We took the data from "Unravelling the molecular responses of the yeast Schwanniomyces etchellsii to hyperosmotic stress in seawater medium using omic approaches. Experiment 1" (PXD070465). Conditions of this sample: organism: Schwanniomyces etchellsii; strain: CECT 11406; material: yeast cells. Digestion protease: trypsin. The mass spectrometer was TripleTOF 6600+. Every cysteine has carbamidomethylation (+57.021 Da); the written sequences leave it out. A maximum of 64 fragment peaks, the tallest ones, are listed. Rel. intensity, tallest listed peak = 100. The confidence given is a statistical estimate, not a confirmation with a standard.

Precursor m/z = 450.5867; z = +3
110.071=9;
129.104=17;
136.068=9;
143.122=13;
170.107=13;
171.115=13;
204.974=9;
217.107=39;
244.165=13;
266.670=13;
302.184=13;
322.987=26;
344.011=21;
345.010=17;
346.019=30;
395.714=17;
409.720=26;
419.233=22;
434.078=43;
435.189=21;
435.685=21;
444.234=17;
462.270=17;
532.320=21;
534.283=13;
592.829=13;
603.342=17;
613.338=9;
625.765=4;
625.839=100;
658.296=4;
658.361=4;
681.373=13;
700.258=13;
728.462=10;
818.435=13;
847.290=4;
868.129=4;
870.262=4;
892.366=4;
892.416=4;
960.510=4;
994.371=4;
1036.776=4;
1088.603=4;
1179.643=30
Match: VAERPQHLIMR
How sure: favoured
Measured neutral mass: 1348.738 Da
Interpreted peaks: 110.071: immonium H; 143.122: a2+; 171.115: b2+; 266.670: y4++; 409.720: b7++; 532.320: y4+; 625.839: y10++; 681.373: b6+; 818.435: b7+; 1179.643: y9+